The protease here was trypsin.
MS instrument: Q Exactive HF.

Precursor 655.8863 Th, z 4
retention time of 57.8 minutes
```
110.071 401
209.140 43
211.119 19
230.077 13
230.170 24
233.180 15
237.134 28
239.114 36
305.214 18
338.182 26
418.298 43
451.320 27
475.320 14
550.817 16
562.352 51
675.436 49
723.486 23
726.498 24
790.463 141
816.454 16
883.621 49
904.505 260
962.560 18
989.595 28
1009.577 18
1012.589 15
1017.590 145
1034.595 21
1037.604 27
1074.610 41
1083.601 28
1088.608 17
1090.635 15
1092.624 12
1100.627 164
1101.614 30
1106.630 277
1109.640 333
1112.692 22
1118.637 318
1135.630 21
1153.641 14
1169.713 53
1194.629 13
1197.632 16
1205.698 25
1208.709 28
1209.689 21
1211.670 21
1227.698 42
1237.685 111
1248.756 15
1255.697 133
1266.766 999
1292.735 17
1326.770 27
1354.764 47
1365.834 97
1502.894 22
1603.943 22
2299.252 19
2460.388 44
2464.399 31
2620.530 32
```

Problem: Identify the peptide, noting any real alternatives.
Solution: [TMTpro]-IGSLDNITHVPGGGN[Deamidated]K[TMTpro]K[TMTpro]
How sure: probable, 95%
Next best: none found

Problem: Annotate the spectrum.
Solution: 451.320 [y(1)], 883.621 [y(2)], 1112.692 [y(5)], 1169.713 [y(6)], 1266.766 [y(7)], 1365.834 [y(8)], 1502.894 [y(9)], 1603.943 [y(10)], 418.298 [b(1)], 475.320 [b(2)], 562.352 [b(3)], 675.436 [b(4)], 790.463 [b(5)], 904.505 [b(6)], 1017.590 [b(7)], 1118.637 [b(8)], 1255.697 [b(9)], 1354.764 [b(10)], 1100.627 [b(8)-H2O], 1101.614 [b(8)-NH3], 1237.685 [b(9)-H2O], 989.595 [a(7)], 1227.698 [a(9)], 1326.770 [a(10)], 2620.530 [prec], 209.140 [internal HV-CO], 211.119 [internal TH-CO], 230.077 [internal DN], 237.134 [internal HV], 239.114 [internal TH], 338.182 [internal THV], 816.454 [internal PGGGN[Deamidated]K[TMTpro]], 110.071 [H immonium], 305.214 [whole tag]

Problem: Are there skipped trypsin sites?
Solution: 1 missed: after K16.

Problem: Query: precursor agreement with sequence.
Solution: Against the calculated m/z of 655.8864, the error is -0.2 ppm.